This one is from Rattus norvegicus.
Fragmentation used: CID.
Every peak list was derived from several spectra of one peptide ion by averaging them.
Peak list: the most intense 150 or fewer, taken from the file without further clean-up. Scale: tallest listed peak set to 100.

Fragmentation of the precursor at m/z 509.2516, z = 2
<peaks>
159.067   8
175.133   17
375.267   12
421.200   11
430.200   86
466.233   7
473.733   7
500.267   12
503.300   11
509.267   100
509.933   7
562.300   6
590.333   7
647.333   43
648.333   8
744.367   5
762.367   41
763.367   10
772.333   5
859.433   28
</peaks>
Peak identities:
ion	m/z
y4	503.300
y5	590.333
y6	647.333
y7	762.367
y8	859.433
y8^2+	430.200
y9^2+	473.733
y7-H2O	744.367
y8-H2O^2+	421.200
y6 13C	648.333
y7 13C	763.367
Candidate sequences:
1. ASPDGSQTVR - 99%
Mods: none
Backbone bonds with an ion: 6 of 9
Taxon: Rattus norvegicus